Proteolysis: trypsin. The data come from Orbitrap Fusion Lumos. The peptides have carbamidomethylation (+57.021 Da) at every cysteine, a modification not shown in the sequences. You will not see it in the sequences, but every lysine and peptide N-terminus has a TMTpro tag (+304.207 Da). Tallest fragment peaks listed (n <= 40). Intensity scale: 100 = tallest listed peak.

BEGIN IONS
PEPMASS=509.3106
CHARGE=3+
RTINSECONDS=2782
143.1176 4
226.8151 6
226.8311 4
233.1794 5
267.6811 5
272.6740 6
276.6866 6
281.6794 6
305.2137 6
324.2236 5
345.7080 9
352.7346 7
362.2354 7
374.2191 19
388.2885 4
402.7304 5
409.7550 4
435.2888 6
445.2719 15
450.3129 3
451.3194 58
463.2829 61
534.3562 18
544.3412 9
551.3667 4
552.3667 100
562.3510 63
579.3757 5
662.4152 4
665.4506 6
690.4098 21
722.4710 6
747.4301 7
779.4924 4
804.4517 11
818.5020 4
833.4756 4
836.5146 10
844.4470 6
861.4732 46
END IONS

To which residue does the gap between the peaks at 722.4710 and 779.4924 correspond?
The observed gap, 57.0214, agrees with the residue mass of glycine (G), 57.0215.

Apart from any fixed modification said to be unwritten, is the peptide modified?
No modifications to list.

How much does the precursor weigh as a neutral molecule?
Mass (neutral) 1524.910 Da, computed as (m/z − 1.00728) × 3.

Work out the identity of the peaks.
mz,ion
451.32,y1
552.37,y2
276.69,y2^2
665.45,y3
722.47,y4
779.49,y5
836.51,y6
362.24,b1
463.28,b2
562.35,b3
690.41,b4
747.43,b5
804.45,b6
861.47,b7
267.68,y2-H2O^2
324.22,y3-H2O^2
352.73,y4-H2O^2
818.50,y6-H2O
409.76,y6-H2O^2
445.27,b2-H2O
544.34,b3-H2O
844.45,b7-NH3
435.29,a2
534.36,a3
662.42,a4
833.48,a7
305.21,cleaved tag

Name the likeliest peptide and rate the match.
GTVQGGGLTK (confidence 99%)

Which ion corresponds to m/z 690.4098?
m/z: 690.4098 | Ion: b4 | Description: the first 4 residues (GTVQ), charge 1+

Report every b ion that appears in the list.
b1, b2, b3, b4, b5, b6 and b7.

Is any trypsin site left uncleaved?
None present.

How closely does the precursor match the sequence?
The calculated m/z equals 509.3113; accordingly, the error equals -1.4 ppm.